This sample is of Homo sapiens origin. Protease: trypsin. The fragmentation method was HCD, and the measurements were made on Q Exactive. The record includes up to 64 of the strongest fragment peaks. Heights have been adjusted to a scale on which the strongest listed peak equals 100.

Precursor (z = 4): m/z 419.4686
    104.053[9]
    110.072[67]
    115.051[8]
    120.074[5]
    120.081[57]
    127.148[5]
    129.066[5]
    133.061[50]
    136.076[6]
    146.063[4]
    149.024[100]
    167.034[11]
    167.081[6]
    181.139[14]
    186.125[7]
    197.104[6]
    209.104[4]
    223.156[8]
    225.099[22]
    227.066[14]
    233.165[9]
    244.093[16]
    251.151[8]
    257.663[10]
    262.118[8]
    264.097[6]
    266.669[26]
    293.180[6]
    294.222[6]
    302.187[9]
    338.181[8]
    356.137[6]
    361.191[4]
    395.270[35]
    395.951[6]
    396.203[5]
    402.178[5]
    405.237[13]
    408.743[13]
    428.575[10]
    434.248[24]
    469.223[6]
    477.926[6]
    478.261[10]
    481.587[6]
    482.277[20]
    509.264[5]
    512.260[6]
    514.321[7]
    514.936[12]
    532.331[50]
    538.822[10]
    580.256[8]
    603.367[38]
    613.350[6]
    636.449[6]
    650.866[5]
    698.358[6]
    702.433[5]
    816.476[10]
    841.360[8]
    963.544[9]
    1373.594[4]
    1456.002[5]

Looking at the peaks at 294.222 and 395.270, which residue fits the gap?
With a residue mass of 101.048, threonine (T) matches the gap of 101.048.

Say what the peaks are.
181.139 y_1+ +R(+6); 294.222 y_2+ +L; 395.270 y_3+ +T; 532.331 y_4+ +H; 266.669 y_4++; 603.367 y_5+ +A; 302.187 y_5++; 702.433 y_6+ +V; 816.476 y_7+ +N; 408.743 y_7++; 963.544 y_8+ +F; 482.277 y_8++; 538.822 y_9++ +L; 405.237 y_10+++ +H; 650.866 y_11++ +S; 434.248 y_11+++; 477.926 y_12+++ +M; 244.093 b_2+ +DQ; 514.321 y_4-H2O+; 257.663 y_4-H2O++; 293.180 y_5-H2O++; 227.066 b_2-NH3+; 841.360 b_7-H2O+; 197.104 int. SH-CO; 209.104 int. AH; 223.156 int. HL-CO; 225.099 int. SH; 251.151 int. HL; 262.118 int. FN; 338.181 int. SHL; 356.137 int. MSH; 469.223 int. MSHL; 512.260 int. HLFN; 104.053 imm(M); 110.072 imm(H); 120.081 imm(F); 478.261 y_12+++ M+1

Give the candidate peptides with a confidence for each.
{"DQMSHLFNVAHTLR(+6)": 0.99}

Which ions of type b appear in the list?
b2.

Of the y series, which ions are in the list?
y1, y2, y3, y4, y5, y6, y7, y8, y9, y10, y11 and y12.

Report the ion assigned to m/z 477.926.
The ion at m/z 477.926 is y_12+++, corresponding to the last 12 residues (MSHLFNVAHTLR), charge 3+.